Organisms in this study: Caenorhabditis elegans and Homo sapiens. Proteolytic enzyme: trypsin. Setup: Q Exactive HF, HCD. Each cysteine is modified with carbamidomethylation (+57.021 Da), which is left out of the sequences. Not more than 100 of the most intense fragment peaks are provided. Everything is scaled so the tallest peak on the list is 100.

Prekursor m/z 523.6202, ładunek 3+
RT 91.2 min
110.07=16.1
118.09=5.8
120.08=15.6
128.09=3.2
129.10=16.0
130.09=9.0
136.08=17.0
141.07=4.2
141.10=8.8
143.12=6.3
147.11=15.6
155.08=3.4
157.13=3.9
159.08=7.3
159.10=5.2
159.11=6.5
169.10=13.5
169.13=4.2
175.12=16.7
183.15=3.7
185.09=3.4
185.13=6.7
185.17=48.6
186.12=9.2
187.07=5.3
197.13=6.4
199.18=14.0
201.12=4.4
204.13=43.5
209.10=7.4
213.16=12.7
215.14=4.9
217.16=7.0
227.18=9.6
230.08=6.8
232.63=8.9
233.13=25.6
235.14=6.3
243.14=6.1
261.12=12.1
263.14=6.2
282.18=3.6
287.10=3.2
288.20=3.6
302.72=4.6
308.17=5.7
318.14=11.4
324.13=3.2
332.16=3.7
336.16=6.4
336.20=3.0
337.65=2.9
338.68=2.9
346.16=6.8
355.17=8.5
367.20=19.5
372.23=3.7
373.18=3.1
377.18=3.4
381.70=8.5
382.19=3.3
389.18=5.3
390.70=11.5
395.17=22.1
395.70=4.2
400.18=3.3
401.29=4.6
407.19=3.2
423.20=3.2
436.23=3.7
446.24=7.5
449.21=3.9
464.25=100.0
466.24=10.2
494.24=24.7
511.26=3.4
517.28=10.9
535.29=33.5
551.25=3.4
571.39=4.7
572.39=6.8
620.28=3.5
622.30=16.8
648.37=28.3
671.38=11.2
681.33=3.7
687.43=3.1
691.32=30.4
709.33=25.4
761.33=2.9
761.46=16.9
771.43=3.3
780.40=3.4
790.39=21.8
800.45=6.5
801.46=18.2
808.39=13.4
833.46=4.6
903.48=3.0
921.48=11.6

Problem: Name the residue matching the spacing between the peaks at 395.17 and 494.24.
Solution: Gap of 99.07 observed, consistent with residue mass 99.07 for valine (V).

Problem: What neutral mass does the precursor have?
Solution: Using (m/z − 1.00728) × 3, the mass is 1567.839 Da.

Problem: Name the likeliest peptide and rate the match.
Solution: ADAHVQSVLLAPYGK
Conf.: very high, 99%

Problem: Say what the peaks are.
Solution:
110.07,Imm-H
129.10,y1-H2O
130.09,y1-NH3
136.08,Imm-Y
141.10,internal-AP-CO
147.11,y1
157.13,internal-LA-CO
159.08,a2
169.10,internal-AP
185.13,internal-LA
185.17,internal-VL-CO
186.12,y2-H2O
187.07,b2
199.18,internal-LL-CO
204.13,y2
209.10,internal-AH
213.16,internal-VL
227.18,internal-LL
232.63,y4++
233.13,internal-PY-CO
261.12,internal-PY
282.18,internal-LAP
308.17,internal-AHV
318.14,internal-PYG
324.13,internal-DAH
332.16,internal-APY
346.16,b7-H2O++
355.17,b7++
367.20,y3
389.18,internal-APYG
395.17,b4
395.70,b8-H2O++
423.20,internal-DAHV
436.23,internal-AHVQ
446.24,y4-H2O
464.25,y4
466.24,a5
494.24,b5
535.29,y5
622.30,b6
648.37,y6
681.33,a7
691.32,b7-H2O
709.33,b7
761.46,y7
780.40,a8
790.39,b8-H2O
808.39,b8
921.48,b9